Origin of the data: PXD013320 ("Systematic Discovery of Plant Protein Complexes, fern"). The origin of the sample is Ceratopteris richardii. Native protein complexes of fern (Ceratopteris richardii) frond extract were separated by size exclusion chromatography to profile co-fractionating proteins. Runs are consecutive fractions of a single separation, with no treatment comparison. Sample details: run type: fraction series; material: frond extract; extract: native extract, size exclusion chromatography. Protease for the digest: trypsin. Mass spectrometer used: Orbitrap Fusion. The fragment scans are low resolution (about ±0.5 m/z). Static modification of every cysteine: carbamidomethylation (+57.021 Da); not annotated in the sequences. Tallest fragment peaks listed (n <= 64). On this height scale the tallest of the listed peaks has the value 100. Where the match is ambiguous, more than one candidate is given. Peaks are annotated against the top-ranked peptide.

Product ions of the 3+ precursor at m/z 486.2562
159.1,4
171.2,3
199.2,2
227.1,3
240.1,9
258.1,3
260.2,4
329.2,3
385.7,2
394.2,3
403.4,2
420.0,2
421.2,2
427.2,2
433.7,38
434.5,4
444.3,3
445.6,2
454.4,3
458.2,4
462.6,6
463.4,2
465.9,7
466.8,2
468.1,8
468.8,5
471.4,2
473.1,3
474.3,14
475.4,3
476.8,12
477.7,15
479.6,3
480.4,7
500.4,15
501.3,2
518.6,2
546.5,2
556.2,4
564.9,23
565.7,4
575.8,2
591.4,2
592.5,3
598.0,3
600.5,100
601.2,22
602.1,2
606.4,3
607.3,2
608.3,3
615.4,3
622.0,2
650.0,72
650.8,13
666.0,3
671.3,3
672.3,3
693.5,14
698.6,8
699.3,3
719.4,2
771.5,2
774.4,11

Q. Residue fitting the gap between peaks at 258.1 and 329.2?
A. Measured gap 71.1 versus residue mass 71.0: a match to alanine (A).

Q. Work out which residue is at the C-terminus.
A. R = arginine.

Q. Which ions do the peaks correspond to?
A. 500.4 y9^2; 564.9 y10^2 +E; 600.5 y11^2 +A; 650.0 y12^2 +V; 433.7 y12^3; 693.5 y13^2 +S; 159.1 b2 +AS; 258.1 b3 +V; 329.2 b4 +A; 458.2 b5 +E; 240.1 b3-H2O

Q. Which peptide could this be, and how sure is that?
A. ASVAEGHPTSVFVR, probability 0.99